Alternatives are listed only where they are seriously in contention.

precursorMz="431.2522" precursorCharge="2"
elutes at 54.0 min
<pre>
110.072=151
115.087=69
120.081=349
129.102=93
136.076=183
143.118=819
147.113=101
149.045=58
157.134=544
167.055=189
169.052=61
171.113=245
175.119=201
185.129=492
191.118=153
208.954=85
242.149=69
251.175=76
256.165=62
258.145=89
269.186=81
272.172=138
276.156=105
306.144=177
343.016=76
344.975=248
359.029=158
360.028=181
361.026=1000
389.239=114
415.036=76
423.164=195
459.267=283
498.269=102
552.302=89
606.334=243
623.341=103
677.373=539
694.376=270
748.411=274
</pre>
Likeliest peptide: LAAFGNLR (very high)
Elemental formula: C39H64N12O10
Explained intensity: 35%
Precursor neutral mass: 860.490 Da
Order not fixed by the main ion series: G5-L7
Explained peaks: {"157.13": "a2", "677.37": "y6", "185.13": "b2", "120.08": "F immonium", "459.27": "y4", "748.41": "y7", "606.33": "y5", "175.12": "y1", "256.17": "b3"}

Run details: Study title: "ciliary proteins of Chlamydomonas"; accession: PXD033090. Taxonomy: Chlamydomonas reinhardtii. Cilia isolated by pH shock deciliation and sucrose gradient; RIPA lysis, acetone precipitation, reduction/alkylation, trypsin digestion in SDC; nano-LC C18 (EASY-nLC1200) on Q Exactive HF-X, DDA top 20 HCD; label-free quantification. Conditions of this sample: strain: 21gr (CC-1690, mt+); genotype: wild type; material: cilia. For digestion, trypsin was used. Ion dissociation was performed by HCD.